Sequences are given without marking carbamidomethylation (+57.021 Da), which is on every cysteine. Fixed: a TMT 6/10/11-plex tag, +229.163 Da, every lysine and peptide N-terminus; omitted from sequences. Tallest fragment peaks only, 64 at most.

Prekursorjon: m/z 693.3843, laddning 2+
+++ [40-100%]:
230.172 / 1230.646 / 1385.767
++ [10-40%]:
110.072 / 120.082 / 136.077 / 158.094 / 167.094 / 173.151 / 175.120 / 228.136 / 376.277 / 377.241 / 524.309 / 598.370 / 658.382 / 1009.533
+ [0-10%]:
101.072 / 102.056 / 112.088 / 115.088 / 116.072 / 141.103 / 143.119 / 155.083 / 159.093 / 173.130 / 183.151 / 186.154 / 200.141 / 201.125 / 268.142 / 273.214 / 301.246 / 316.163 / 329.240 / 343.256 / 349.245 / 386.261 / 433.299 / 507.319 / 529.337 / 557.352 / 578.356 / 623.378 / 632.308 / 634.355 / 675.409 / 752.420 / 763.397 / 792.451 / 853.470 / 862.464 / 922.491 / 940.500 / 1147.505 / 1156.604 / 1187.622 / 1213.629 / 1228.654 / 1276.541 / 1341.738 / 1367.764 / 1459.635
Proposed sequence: FFVETSLGTR (confident)
PTMs: only the fixed ones | Chemical formula: C61[13C]4H101N14[15N]O18 | Precursor error: -0.9 ppm | Bond coverage: 7 of 9 | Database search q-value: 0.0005 | From protein: Ferredoxin--NADP reductase 2 (H16_A2592, Q0K8J6) | Protein's organism: Cupriavidus necator | Measured neutral mass: 1384.754 Da
Annotated peaks: 175.12 = y(1); 634.36 = y(6); 763.40 = y(7); 862.46 = y(8); 1009.53 = y(9); 377.24 = b(1); 524.31 = b(2); 623.38 = b(3); 752.42 = b(4); 853.47 = b(5); 940.50 = b(6); 158.09 = y(1)-NH3; 316.16 = y(3)-NH3; 922.49 = b(6)-H2O; 349.25 = a(1); 1385.77 = prec; 102.06 = imm(E); 112.09 = imm(R-NH3); 120.08 = imm(F); 230.17 = tag ion

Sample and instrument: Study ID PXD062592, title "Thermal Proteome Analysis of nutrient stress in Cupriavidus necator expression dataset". The specimen is from Cupriavidus necator H16. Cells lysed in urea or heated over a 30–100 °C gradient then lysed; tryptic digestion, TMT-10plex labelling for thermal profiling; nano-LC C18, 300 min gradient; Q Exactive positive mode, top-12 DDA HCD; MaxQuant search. The sample: strain: H16; material: cells. Digestion protease: trypsin. Data were collected on Q Exactive. Processing: isotope clusters collapsed and converted to charge 1; other peaks left as measured.